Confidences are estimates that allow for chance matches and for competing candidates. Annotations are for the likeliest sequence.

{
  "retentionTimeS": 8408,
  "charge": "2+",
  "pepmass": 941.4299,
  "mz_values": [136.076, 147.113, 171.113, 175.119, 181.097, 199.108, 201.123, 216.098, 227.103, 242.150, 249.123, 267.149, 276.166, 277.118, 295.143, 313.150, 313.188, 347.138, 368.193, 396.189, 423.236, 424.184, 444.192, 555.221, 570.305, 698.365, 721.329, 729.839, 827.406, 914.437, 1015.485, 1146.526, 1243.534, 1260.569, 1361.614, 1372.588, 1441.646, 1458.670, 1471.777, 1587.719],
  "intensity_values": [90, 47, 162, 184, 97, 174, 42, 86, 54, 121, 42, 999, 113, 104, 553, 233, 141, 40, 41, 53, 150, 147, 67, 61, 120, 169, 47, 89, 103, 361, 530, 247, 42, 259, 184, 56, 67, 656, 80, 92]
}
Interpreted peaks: 175.119: y1, 276.166: y2, 423.236: y3, 570.305: y4, 698.365: y5, 827.406: y6, 914.437: y7, 1015.485: y8, 1146.526: y9, 1260.569: y10, 1361.614: y11, 1458.670: y12, 729.839: y12^2, 1587.719: y13, 295.143: b2, 424.184: b3, 1243.534: y10-NH3, 1441.646: y12-NH3, 721.329: y12-NH3^2, 267.149: a2, 396.189: a3, 171.113: internal-PT-CO, 181.097: internal-PT-H2O, 199.108: internal-PT, 216.098: internal-TN, 227.103: internal-EP, 249.123: internal-FT, 277.118: internal-FE, 313.150: internal-PTN, 347.138: internal-TNM, 444.192: internal-PTNM
Interpretation: FFEPTNMTSEQFFTR
Assignment confidence: confident, 99%
Could also be: none in contention
Formula: C86H120N20O26S | Calculated mass: 1880.8403 Da | Matched intensity: 90% | Bonds covered: 13 of 14 | Species: Caenorhabditis elegans | Residues the ladder does not order: none

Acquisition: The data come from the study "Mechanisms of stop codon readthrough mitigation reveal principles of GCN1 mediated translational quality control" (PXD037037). Organisms in this study: Caenorhabditis elegans and Homo sapiens. The peptides result from digestion with trypsin. Fragmentation by HCD; spectra measured on Q Exactive HF.